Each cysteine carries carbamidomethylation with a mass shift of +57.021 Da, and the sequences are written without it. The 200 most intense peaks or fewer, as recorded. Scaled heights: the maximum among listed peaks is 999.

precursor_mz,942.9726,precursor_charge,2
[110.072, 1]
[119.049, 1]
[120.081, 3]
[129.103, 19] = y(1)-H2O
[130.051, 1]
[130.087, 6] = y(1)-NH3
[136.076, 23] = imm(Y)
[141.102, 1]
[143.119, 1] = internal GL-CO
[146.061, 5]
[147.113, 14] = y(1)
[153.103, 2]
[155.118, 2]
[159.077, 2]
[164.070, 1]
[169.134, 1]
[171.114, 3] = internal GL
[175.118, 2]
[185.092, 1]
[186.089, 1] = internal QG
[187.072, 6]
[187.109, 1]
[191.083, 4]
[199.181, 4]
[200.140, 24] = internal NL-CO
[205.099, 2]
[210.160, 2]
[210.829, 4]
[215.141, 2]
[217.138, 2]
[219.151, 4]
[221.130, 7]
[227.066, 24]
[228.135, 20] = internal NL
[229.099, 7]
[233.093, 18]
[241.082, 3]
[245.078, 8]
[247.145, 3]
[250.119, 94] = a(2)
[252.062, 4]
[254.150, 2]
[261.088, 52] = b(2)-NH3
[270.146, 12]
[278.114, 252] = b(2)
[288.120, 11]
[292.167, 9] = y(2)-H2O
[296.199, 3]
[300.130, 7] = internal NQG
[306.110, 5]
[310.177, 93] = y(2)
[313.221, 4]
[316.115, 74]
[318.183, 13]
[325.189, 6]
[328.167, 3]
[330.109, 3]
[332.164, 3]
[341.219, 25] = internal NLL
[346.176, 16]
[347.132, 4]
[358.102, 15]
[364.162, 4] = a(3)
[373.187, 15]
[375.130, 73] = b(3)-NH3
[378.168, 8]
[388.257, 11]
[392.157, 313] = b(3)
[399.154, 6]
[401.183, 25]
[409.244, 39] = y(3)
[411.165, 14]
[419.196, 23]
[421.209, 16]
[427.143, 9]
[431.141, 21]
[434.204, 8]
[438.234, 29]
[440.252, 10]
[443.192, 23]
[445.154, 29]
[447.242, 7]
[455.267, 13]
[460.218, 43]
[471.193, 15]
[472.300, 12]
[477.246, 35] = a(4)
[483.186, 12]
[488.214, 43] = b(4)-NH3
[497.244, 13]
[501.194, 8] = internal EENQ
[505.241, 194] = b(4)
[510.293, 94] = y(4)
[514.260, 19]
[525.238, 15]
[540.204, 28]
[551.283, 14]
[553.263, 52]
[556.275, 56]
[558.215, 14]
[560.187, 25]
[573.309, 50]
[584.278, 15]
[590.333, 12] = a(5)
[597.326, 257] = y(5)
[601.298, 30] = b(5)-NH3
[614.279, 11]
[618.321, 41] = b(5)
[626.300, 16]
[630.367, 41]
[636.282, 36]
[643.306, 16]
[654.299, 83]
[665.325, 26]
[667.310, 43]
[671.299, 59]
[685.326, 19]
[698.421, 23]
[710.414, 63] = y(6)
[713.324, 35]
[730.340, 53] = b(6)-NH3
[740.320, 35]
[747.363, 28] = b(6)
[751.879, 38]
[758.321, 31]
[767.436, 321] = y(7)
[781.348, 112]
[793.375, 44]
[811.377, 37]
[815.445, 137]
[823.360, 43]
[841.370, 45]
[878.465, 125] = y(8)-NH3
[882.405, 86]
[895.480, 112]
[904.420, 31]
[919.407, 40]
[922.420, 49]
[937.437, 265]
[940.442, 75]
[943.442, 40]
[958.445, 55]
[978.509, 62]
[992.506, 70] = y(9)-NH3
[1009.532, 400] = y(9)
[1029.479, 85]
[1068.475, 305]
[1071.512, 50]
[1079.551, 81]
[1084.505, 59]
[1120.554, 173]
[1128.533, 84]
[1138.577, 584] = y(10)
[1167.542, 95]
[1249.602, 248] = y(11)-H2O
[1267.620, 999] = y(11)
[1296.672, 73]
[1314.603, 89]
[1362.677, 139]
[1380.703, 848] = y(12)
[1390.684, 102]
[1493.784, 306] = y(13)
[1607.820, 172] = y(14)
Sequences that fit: {"NYNLLEENQGLSTVYK": "99%"}
Modified residues: none | Precursor error: +2.2 ppm | Share of listed intensity explained: 60% | Precursor neutral mass: 1883.931 Da
Likely co-fragmented peptide: KVIMSAPPKDDTPMFVMGVNNDQYK (3+), giving y(3) 438.234, y(4) 553.263, b(6) 630.367, y(5) 667.310, y(6) 781.348, y(8) 937.437, y(9) 1068.475, y(10) 1167.542

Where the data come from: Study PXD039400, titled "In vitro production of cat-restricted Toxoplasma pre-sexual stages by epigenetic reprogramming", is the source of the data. Species in the dataset: Homo sapiens and Toxoplasma gondii RH. The study tests whether the transcription factors AP2XII-1 and AP2XI-2 repress merozoite genes in Toxoplasma tachyzoites. Human fibroblasts were infected with an RH strain in which both factors carry auxin-inducible degrons. The cells were treated with indole-3-acetic acid for 24, 32 or 48 h or mock-treated, and whole-proteome changes were measured in three biological replicates per condition. The sample: strain: RH AP2XII-1 mAID / AP2XI-2 mAID; material: infected human foreskin fibroblast cells; genotype: AP2XII-1 and AP2XI-2 conditional double knockdown (auxin-inducible degron); treatment: indole-3-acetic acid (AP2 depletion); time: 48 h; medium: DMEM with 10% fetal bovine serum. The digestion used trypsin. The instrument was Q Exactive HF.